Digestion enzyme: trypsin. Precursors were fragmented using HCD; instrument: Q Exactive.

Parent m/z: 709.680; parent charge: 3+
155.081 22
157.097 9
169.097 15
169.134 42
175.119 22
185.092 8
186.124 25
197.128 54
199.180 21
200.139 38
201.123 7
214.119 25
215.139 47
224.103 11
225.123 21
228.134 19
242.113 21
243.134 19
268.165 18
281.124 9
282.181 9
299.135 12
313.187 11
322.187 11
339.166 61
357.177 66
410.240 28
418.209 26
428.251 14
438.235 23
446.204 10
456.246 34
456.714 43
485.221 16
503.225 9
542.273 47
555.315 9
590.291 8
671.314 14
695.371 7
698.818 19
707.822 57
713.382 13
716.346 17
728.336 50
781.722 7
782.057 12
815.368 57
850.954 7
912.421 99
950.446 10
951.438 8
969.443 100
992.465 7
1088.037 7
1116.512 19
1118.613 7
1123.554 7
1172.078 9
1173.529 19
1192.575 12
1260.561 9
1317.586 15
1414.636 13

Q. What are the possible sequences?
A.
#1 EINVVGTPGSGFGPSGEGYFR (99%)

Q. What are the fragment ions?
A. 175.119 (y1), 322.187 (y2), 542.273 (y4), 671.314 (y5), 728.336 (y6), 815.368 (y7), 912.421 (y8), 456.714 (y8++), 969.443 (y9), 485.221 (y9++), 1116.512 (y10), 1173.529 (y11), 1260.561 (y12), 1317.586 (y13), 1414.636 (y14), 707.822 (y14++), 243.134 (b2), 357.177 (b3), 456.246 (b4), 555.315 (b5), 713.382 (b7), 951.438 (y9-H2O), 698.818 (y14-H2O++), 225.123 (b2-H2O), 339.166 (b3-H2O), 438.235 (b4-H2O), 695.371 (b7-H2O), 215.139 (a2), 428.251 (a4), 155.081 (PG internal), 157.097 (VG internal), 185.092 (PS internal), 186.124 (NV-CO internal), 200.139 (IN-CO internal), 214.119 (NV internal), 224.103 (PGS-H2O internal), 228.134 (IN internal), 242.113 (PGS internal), 299.135 (PGSG internal), 313.187 (NVV internal), 446.204 (PGSGF internal), 503.225 (PGSGFG internal)

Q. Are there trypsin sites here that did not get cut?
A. Zero.

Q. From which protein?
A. LL-diaminopimelate aminotransferase (dapL, A3DK17, Acetivibrio thermocellus), residues 368 to 388.

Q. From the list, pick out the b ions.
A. b2, b3, b4, b5 and b7.